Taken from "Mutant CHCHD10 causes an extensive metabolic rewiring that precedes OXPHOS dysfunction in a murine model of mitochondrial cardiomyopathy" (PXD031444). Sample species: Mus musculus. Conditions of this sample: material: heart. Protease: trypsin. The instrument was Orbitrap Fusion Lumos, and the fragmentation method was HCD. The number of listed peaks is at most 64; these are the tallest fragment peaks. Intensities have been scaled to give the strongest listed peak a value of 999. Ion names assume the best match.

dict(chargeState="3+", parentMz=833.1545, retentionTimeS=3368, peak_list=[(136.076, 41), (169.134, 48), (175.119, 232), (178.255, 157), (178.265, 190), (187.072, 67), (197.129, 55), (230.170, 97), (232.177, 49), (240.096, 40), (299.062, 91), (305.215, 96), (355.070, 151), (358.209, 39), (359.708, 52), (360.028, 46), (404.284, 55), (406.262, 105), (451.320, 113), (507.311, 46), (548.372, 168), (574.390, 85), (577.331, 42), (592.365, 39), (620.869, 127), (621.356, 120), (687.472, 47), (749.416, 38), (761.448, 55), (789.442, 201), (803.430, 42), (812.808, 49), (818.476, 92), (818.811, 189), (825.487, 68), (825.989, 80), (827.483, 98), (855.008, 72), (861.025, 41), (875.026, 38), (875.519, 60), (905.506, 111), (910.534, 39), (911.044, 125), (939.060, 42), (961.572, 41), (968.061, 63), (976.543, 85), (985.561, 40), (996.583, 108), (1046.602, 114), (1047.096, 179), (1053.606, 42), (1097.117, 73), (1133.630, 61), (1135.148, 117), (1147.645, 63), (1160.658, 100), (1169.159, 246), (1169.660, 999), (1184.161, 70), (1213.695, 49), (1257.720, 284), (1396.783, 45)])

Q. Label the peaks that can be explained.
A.
y1 +R 175.119
y5 577.331
y7 +AT 749.416
y9 +GV 905.506
y10 +A 976.543
y12 +AI 1160.658
y13 +P 1257.720
y17++ 855.008
y19++ +PA 939.060
y22++ +TGG 1046.602
b1 +(+304.21)-T 406.262
b2 +T 507.311
b4 +GG 621.356
b6 +PA 789.442
b8 +PV 985.561
b10++ +VR 620.869
b13++ +PAI 761.448
b15++ +AG 825.487
b16++ +V 875.026
b17++ +A 910.534
y3-NH3 358.209
y14-NH3 1396.783
b20-NH3++ 1053.606
b21-NH3++ 1097.117
prec-NH3+++ 827.483
cleaved tag 305.215
b15++ 13C 825.989
b16++ 13C 875.519
y22++ 13C 1047.096

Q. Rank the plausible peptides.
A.
1. (+304.21)-TTGGPAPVVRPAIAGVATTTSLR - very high, 99%

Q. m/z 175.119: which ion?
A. m/z 175.119, ion y1, the last residue (R), charge 1+.

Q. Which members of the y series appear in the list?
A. y1, y5, y7, y9, y10, y12, y13, y17, y19 and y22.